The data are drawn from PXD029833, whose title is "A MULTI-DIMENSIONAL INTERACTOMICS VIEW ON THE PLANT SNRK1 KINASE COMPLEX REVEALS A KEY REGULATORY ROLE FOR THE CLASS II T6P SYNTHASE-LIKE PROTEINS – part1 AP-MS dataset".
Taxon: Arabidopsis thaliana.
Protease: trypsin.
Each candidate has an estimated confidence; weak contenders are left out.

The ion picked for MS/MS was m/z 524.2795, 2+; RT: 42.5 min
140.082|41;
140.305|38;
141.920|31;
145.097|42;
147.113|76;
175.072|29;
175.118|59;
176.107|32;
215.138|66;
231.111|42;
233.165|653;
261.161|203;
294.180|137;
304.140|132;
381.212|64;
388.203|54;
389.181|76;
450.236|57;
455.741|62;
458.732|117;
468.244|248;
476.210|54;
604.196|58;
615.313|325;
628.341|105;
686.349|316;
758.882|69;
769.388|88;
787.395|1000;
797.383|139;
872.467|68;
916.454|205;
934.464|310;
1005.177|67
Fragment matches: 147.113 (y(1)); 294.180 (y(2)); 381.212 (y(3)); 468.244 (y(4)); 615.313 (y(5)); 686.349 (y(6)); 787.395 (y(7)); 934.464 (y(8)); 261.161 (b(2)); 450.236 (y(4)-H2O); 769.388 (y(7)-H2O); 916.454 (y(8)-H2O); 458.732 (y(8)-H2O++); 233.165 (a(2)); 175.072 (int(SS))
Top hit: LFTAFSSFK [high]
Modified residues: none | Precursor mass error: +0.7 ppm | Explained intensity: 76% | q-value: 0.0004 | Observed mass: 1046.544 Da